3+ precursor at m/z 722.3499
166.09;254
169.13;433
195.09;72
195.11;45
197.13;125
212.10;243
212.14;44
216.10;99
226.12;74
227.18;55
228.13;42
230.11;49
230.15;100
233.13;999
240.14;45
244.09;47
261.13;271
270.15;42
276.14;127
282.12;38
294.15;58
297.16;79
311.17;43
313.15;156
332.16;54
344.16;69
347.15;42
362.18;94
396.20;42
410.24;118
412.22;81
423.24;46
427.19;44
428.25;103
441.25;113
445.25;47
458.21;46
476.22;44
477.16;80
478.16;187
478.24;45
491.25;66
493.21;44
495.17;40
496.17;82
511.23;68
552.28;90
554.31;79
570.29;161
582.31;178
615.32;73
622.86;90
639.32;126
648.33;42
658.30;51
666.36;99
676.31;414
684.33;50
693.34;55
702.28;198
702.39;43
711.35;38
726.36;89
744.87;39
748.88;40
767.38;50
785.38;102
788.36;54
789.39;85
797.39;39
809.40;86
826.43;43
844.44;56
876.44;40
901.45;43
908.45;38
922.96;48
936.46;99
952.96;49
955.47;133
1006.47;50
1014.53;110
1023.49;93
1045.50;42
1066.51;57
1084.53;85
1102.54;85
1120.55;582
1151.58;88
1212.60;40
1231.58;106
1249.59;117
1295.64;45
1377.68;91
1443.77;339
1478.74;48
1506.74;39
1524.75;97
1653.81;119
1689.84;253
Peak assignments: 166.09 [y1] | 294.15 [y2] | 676.31 [y6] | 789.39 [y7] | 936.46 [y8] | 1023.49 [y9] | 1120.55 [y10] | 1249.59 [y11] | 1377.68 [y12] | 1478.74 [y13] | 1689.84 [y15] | 952.96 [y17++] | 261.13 [b2] | 362.18 [b3] | 476.22 [b4] | 788.36 [b7] | 1045.50 [b9] | 276.14 [y2-H2O] | 658.30 [y6-H2O] | 1006.47 [y9-NH3] | 1102.54 [y10-H2O] | 1231.58 [y11-H2O] | 197.13 [b2-CH4SO] | 344.16 [b3-H2O] | 412.22 [b4-CH4SO] | 458.21 [b4-H2O] | 233.13 [a2] | 282.12 [HGS internal] | 313.15 [TNP internal] | 332.16 [PSF internal] | 427.19 [TNPN internal] | 441.25 [PNTK internal] | 445.25 [PSFI internal] | 570.29 [PNTKE internal] | 582.31 [PSFIH internal] | 639.32 [PSFIHG internal]
Suggested sequence: M(ox)ITNPNTKEPSFIHGSTQF
How sure: confident
Modified residues: oxidation on M1; Formula: C95H145N25O31S; Monoisotopic mass: 2164.0259 Da; Mass error: +0.9 ppm; Matched intensity: 50%; Species: Caenorhabditis elegans; Observed mass: 2164.028 Da; Order not fixed by the main ion series: M1-I2, P5-N6, H14-T17

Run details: Organism: Caenorhabditis elegans. Sample details: strain: syp-4::ha(ie29); gfp::cosa-1(meIs8); genotype: HA-tagged SYP-4, GFP-tagged COSA-1; material: meiotic nuclei from germline; time: young adult (48 hours after L1); medium: peptone-enriched nematode growth medium with E. coli OP50; treatment: bait: anti-HA antibody (SYP-4::HA); extract: anti-HA immunoprecipitation, in-gel digestion. Digestion of the proteins employed chymotrypsin.